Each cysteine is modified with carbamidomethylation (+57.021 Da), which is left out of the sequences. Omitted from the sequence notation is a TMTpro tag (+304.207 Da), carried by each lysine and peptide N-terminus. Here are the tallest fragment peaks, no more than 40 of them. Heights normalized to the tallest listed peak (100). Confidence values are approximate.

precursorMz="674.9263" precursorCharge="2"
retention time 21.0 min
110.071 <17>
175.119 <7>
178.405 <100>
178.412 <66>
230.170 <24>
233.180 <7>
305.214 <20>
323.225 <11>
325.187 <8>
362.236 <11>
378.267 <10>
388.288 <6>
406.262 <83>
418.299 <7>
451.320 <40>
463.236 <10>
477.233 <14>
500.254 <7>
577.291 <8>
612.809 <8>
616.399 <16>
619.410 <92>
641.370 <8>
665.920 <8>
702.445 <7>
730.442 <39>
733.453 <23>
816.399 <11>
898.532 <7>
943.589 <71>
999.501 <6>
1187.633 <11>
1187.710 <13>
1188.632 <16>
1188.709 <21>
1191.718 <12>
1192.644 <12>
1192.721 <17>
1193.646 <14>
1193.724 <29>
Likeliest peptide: TPLNPAK (confidence 85%)
Elemental formula: C49[13C]14H107N11[15N]4O16; Monoisotopic mass: 1347.8371 Da; Precursor mass error: +0.7 ppm; Bonds covered: 4 of 6; From protein: Serine/threonine-protein kinase SMG1 (SMG1, Q96Q15); Species: Homo sapiens; Measured neutral mass: 1347.838 Da; Order taken from the database: P2-L3, P5-A6
Peak assignments: 305.21 (tag ion); 325.19 (int(PLN)); 378.27 (a1); 406.26 (b1); 451.32 (y1); 616.40 (b3); 619.41 (y3); 665.92 (parent-H2O++); 702.45 (a4); 730.44 (b4); 733.45 (y4); 898.53 (b6); 943.59 (y6)

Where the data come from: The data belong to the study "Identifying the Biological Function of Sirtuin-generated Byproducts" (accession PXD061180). The sample originates from Homo sapiens. Conditions of this sample: strain: HCT116; material: cell lysate; extract: soluble fraction after 48-58 °C heat gradient; multiplexed treatments: water control, O-acetyl-ADP-ribose, ADP-ribose, nicotinamide, NAD, AMP (1 mM each). The digesting enzyme was trypsin. Spectra were recorded on Orbitrap Fusion Lumos using HCD fragmentation.